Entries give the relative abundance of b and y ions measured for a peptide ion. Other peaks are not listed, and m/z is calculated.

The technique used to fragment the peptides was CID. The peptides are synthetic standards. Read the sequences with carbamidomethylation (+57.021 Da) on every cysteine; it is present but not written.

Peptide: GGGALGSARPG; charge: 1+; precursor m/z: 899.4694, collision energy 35
- 329.193 ... 4 y3
- 356.193 ... 4 b5
- 400.230 ... 3 y4
- 413.214 ... 2 b6
- 487.262 ... 3 y5
- 500.246 ... 2 b7
- 544.284 ... 4 y6
- 571.283 ... 4 b8
- 657.368 ... 6 y7
- 727.385 ... 100 b9
- 728.405 ... 11 y8
- 785.426 ... 9 y9
- 824.437 ... 19 b10
- 842.448 ... 7 y10

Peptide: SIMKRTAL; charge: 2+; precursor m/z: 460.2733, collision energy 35
- 132.102 ... 1 y1
- 201.123 ... 21 b2
- 203.139 ... 3 y2
- 294.695 ... 5 y5^2+
- 304.187 ... 7 y3
- 308.684 ... 3 b5^2+
- 332.164 ... 2 b3
- 359.207 ... 8 b6^2+
- 360.215 ... 100 y6^2+
- 394.726 ... 39 b7^2+
- 416.757 ... 15 y7^2+
- 588.383 ... 63 y5
- 616.360 ... 6 b5
- 717.408 ... 4 b6
- 719.423 ... 96 y6
- 788.445 ... 7 b7

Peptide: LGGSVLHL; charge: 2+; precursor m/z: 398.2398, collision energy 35
- 132.102 ... 2 y1
- 171.113 ... 38 b2
- 228.134 ... 6 b3
- 269.161 ... 11 y2
- 313.187 ... 3 y6^2+
- 315.166 ... 7 b4
- 332.692 ... 16 b7^2+
- 341.698 ... 10 y7^2+
- 382.245 ... 26 y3
- 414.235 ... 7 b5
- 481.313 ... 19 y4
- 527.319 ... 3 b6
- 568.345 ... 10 y5
- 625.367 ... 100 y6
- 664.378 ... 9 b7
- 682.388 ... 92 y7

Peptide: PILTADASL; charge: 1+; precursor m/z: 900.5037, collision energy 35
- 324.228 ... 7 b3
- 405.198 ... 3 y4
- 425.276 ... 9 b4
- 476.235 ... 5 y5
- 496.313 ... 18 b5
- 577.283 ... 24 y6
- 611.340 ... 62 b6
- 682.377 ... 97 b7
- 690.367 ... 27 y7
- 769.409 ... 100 b8
- 803.451 ... 3 y8

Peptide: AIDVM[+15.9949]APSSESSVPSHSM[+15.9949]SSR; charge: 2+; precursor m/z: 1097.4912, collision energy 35
- 349.183 ... 2 y3
- 583.250 ... 3 y5
- 589.267 ... 3 y11^2+
- 617.296 ... 6 b6
- 720.309 ... 5 y6
- 740.820 ... 2 y14^2+
- 789.347 ... 10 y15^2+
- 801.381 ... 3 b8
- 807.341 ... 4 y7
- 824.865 ... 5 y16^2+
- 898.383 ... 4 y17^2+
- 904.394 ... 100 y8
- 947.917 ... 20 y18^2+
- 1003.463 ... 2 y9
- 1005.431 ... 7 y19^2+
- 1017.456 ... 12 b10
- 1104.488 ... 1 b11
- 1177.527 ... 11 y11
- 1290.588 ... 17 b13
- 1393.601 ... 2 y13
- 1474.673 ... 3 b15
- 1577.686 ... 28 y15
- 1611.732 ... 10 b16
- 1648.723 ... 16 y16
- 1795.759 ... 5 y17
- 1932.831 ... 2 b19

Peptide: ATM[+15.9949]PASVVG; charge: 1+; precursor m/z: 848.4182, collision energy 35
- 417.180 ... 4 b4
- 488.217 ... 20 b5
- 529.298 ... 61 y6
- 575.249 ... 10 b6
- 674.318 ... 100 b7
- 676.333 ... 10 y7
- 773.386 ... 92 b8

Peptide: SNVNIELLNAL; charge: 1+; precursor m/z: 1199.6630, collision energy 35
- 657.320 ... 3 b6
- 672.393 ... 3 y6
- 770.404 ... 8 b7
- 883.488 ... 26 b8
- 899.520 ... 1 y8
- 997.531 ... 14 b9
- 998.588 ... 1 y9
- 1068.568 ... 100 b10

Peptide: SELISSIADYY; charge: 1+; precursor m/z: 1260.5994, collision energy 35
- 443.250 ... 7 b4
- 530.282 ... 7 b5
- 531.209 ... 1 y4
- 617.314 ... 7 b6
- 644.293 ... 3 y5
- 730.398 ... 26 b7
- 731.325 ... 8 y6
- 801.435 ... 11 b8
- 818.357 ... 14 y7
- 916.462 ... 41 b9
- 931.441 ... 9 y8
- 1044.525 ... 8 y9
- 1079.526 ... 100 b10

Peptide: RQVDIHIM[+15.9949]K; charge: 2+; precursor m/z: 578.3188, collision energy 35
- 294.148 ... 19 y2
- 375.206 ... 17 b6^2+
- 384.235 ... 2 b3
- 407.232 ... 13 y3
- 431.748 ... 19 b7^2+
- 499.262 ... 100 b4
- 500.268 ... 19 y8^2+
- 505.266 ... 57 b8^2+
- 544.291 ... 9 y4
- 612.346 ... 11 b5
- 657.375 ... 65 y5
- 749.405 ... 27 b6
- 772.402 ... 2 y6
- 862.489 ... 45 b7
- 999.529 ... 3 y8
- 1009.525 ... 3 b8